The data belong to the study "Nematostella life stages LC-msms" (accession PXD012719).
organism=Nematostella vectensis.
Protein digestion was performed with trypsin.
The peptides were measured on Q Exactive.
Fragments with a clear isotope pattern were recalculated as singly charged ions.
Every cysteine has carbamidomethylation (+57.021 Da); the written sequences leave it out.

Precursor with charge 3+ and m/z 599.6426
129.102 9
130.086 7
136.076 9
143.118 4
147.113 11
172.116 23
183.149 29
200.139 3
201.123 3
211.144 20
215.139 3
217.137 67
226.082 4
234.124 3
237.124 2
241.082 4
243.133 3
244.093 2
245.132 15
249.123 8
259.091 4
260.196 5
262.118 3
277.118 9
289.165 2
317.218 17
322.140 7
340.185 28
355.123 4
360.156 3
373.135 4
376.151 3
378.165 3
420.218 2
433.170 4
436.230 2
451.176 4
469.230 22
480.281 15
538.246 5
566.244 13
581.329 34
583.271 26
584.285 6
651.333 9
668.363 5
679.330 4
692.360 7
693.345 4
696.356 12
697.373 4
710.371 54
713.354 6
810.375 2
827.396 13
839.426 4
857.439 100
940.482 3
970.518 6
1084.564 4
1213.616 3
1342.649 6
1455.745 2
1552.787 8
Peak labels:
y1-H2O: 129.102
y1-NH3: 130.086
imm. Y: 136.076
y1: 147.113
int. LP-CO: 183.149
int. LP: 211.144
int. LE-CO: 215.139
a2: 217.137
int. EN-H2O: 226.082
int. EE-H2O: 241.082
int. LE: 243.133
int. EN: 244.093
b2: 245.132
int. FE-CO: 249.123
int. EE: 259.091
y2: 260.196
int. FE: 277.118
y3: 317.218
int. TYG: 322.140
int. PLE: 340.185
int. EEN-H2O: 355.123
int. FET-H2O: 360.156
int. EEN: 373.135
int. FET: 378.165
y7-H2O++: 420.218
int. PLEE: 469.230
y4: 480.281
y5: 581.329
int. PLEEN: 583.271
y6-H2O: 692.360
y6-NH3: 693.345
int. PLEENI: 696.356
y6: 710.371
b6: 713.354
b7-NH3: 810.375
b7: 827.396
y7-H2O: 839.426
y7: 857.439
b8: 940.482
y8: 970.518
y9: 1084.564
y10: 1213.616
y11: 1342.649
y12: 1455.745
y13: 1552.787
Best match: MLPLEENIFETYGIK
Estimated confidence: 99%
Modifications: none; Monoisotopic mass: 1795.9066 Da; Precursor error: -0.4 ppm; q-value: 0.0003; Protein match: EF-hand domain-containing protein (NEMVEDRAFT_v1g240187, A7RRJ7); Location: 172-186; Observed mass: 1795.906 Da; Residues whose order the peaks leave open: M1-L2